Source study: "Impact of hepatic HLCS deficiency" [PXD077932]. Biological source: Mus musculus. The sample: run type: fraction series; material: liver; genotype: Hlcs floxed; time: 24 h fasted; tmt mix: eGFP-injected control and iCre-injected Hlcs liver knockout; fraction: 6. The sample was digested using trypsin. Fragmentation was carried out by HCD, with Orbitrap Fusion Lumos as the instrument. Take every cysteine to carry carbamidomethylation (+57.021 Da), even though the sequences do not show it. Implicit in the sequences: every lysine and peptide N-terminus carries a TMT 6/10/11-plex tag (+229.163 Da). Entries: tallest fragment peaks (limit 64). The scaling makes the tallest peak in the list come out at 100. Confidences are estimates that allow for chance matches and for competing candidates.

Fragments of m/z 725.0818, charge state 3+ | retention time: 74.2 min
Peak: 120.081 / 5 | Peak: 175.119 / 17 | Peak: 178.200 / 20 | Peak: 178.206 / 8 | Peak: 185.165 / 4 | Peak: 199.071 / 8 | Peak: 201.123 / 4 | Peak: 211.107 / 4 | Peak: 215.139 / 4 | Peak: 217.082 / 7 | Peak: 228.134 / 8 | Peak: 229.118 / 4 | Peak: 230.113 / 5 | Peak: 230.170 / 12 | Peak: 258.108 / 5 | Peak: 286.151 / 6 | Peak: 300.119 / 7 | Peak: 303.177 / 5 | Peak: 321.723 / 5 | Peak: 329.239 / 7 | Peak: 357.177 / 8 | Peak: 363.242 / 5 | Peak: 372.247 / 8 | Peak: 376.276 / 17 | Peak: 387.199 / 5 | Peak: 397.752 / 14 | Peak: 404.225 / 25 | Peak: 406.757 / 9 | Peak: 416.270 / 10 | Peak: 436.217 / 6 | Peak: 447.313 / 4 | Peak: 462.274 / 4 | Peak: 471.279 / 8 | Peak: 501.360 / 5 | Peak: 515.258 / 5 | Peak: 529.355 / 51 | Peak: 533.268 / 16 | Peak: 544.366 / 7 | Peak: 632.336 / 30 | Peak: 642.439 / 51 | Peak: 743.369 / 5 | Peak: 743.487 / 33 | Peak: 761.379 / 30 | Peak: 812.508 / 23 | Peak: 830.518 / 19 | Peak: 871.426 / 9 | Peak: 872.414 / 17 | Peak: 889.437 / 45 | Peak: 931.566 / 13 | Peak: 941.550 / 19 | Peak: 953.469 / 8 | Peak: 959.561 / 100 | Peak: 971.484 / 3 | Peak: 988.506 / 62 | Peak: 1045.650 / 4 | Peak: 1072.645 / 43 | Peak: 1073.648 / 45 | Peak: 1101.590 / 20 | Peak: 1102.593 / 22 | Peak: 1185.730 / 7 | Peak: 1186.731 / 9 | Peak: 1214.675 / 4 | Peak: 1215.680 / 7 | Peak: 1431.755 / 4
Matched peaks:
ion	m/z
y_1	175.119
y_2	303.177
y_3	404.225
y_4	533.268
y_5	632.336
y_6	761.379
y_7	889.437
y_8	988.506
y_9	1101.590
y_10	1214.675
b_1	329.239
b_2	416.270
b_3	529.355
b_4	642.439
b_5	743.487
b_6	830.518
b_7	959.561
b_8	1072.645
b_9	1185.730
y_2-NH3	286.151
y_3-NH3	387.199
y_4-H2O	515.258
y_6-H2O	743.369
y_7-H2O	871.426
y_7-NH3	872.414
y_7-H2O(2+)	436.217
y_8-NH3	971.484
b_6-H2O	812.508
b_7-H2O	941.550
a_3	501.360
a_7	931.566
internal-SE-H2O	199.071
internal-SL	201.123
internal-EV-H2O	211.107
internal-IT	215.139
internal-SE	217.082
internal-VQ	228.134
internal-EV	229.118
internal-TQ	230.113
internal-QE	258.108
internal-VQE	357.177
cleaved tag	230.170
b_8+i	1073.648
y_9+i	1102.593
b_9+i	1186.731
Candidates:
1. VSLITSELIVQEVETQR (prob. 99%)
PTMs: only the fixed ones
Formula: C92[13C]4H166N23[15N]O32
Error: +1.4 ppm
Bond coverage: 16 of 16
Species: Mus musculus
Observed mass: 2172.224 Da
Order not fixed by the main ion series: none